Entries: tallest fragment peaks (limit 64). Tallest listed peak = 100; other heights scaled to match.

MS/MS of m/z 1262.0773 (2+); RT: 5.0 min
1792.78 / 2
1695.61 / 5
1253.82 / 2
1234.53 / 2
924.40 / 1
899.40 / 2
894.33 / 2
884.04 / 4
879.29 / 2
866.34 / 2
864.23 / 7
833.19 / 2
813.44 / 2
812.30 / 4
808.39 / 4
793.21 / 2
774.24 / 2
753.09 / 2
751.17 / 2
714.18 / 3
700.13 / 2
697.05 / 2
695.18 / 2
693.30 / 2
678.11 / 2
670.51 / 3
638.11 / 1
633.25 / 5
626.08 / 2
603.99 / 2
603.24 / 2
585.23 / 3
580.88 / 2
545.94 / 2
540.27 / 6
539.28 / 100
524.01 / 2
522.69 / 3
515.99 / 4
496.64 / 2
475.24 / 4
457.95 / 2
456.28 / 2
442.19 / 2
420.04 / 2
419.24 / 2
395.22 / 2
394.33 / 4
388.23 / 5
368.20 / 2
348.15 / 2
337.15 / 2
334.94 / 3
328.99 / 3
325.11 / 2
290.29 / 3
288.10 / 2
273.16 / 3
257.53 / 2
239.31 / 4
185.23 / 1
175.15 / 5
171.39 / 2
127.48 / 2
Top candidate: SDSGQQQPSSVGNQSHSASDPGPIR
Confidence: confident, 99%
Competing matches: -
Elemental formula: C100H159N35O42
Theoretical neutral mass: 2522.1382 Da
Error: +0.7 ppm
Share of listed intensity explained: 55%
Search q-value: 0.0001
Measured neutral mass: 2522.140 Da
Order taken from the database: S1-S3, G4-Q5, S9-H16, A18-D20, P21-R25
Peak identities:
1792.78 / 2 y18
1695.61 / 5 y17
1253.82 / 2 ?
1234.53 / 2 ?
924.40 / 1 ?
899.40 / 2 y9
894.33 / 2 ?
884.04 / 4 ?
879.29 / 2 ?
866.34 / 2 ?
864.23 / 7 ?
833.19 / 2 ?
813.44 / 2 y8 13C
812.30 / 4 y8
808.39 / 4 ?
793.21 / 2 ?
774.24 / 2 ?
753.09 / 2 ?
751.17 / 2 ?
714.18 / 3 b7-NH3
700.13 / 2 ?
697.05 / 2 ?
695.18 / 2 ?
693.30 / 2 ?
678.11 / 2 ?
670.51 / 3 ?
638.11 / 1 ?
633.25 / 5 ?
626.08 / 2 ?
603.99 / 2 ?
603.24 / 2 b6
585.23 / 3 b6-H2O
580.88 / 2 ?
545.94 / 2 ?
540.27 / 6 y5 13C
539.28 / 100 y5
524.01 / 2 ?
522.69 / 3 ?
515.99 / 4 ?
496.64 / 2 ?
475.24 / 4 b5
457.95 / 2 b5-NH3
456.28 / 2 ?
442.19 / 2 ?
420.04 / 2 ?
419.24 / 2 ?
395.22 / 2 ?
394.33 / 4 ?
388.23 / 5 ?
368.20 / 2 y3-NH3
348.15 / 2 ?
337.15 / 2 ?
334.94 / 3 ?
328.99 / 3 b4-H2O
325.11 / 2 ?
290.29 / 3 b3
288.10 / 2 ?
273.16 / 3 b3-NH3
257.53 / 2 ?
239.31 / 4 ?
185.23 / 1 ?
175.15 / 5 ?
171.39 / 2 ?
127.48 / 2 ?

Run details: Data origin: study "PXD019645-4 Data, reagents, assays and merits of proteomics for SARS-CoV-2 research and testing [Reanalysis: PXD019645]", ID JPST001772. The peptides result from digestion with trypsin. The instrument in this experiment was Orbitrap Fusion Lumos. Low-resolution MS/MS; allow 0.5 m/z on fragment masses.